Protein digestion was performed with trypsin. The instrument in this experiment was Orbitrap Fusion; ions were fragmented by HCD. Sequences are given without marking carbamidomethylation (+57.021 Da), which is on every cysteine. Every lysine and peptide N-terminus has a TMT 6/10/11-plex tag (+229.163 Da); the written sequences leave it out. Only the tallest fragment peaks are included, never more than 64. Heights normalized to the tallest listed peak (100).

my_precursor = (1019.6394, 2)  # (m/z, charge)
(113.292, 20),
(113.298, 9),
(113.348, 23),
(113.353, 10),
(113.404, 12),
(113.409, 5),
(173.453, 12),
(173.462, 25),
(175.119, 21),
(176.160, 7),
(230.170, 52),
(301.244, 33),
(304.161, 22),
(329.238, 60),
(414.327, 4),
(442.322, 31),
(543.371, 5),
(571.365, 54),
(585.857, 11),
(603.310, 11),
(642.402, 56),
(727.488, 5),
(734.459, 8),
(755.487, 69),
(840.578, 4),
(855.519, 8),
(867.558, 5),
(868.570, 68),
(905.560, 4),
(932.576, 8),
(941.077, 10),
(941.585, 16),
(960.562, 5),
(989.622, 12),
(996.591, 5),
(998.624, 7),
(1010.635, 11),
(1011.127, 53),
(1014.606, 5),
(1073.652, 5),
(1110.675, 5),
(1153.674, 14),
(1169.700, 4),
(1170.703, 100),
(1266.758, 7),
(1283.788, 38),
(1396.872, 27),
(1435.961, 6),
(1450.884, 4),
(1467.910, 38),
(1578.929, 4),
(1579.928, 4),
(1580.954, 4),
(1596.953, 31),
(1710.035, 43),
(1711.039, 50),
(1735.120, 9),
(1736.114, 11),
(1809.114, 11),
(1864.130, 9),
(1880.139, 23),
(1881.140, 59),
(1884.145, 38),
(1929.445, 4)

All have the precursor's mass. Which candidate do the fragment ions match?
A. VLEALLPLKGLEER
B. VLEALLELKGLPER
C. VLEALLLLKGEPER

Answer: A, VLEALLPLKGLEER.

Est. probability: 0.99
Fragment annotation: 175.119 y1, 230.170 tag ion, 301.244 a1, 304.161 y2, 329.238 b1, 414.327 a2, 442.322 b2, 543.371 a3, 571.365 b3, 585.857 y8++, 603.310 y5, 642.402 b4, 727.488 a5, 734.459 y11++, 755.487 b5, 840.578 a6, 855.519 y13++, 868.570 b6, 932.576 b13++, 960.562 y6, 1010.635 parent-H2O++, 1011.127 parent-NH3++, 1073.652 y7, 1153.674 y8-NH3, 1170.703 y8, 1266.758 y9-NH3, 1283.788 y9, 1396.872 y10, 1435.961 b9, 1450.884 y11-NH3, 1467.910 y11, 1578.929 y12-H2O, 1579.928 y12-NH3, 1596.953 y12, 1710.035 y13, 1711.039 y13 M+1, 1735.120 b12, 1736.114 b12 M+1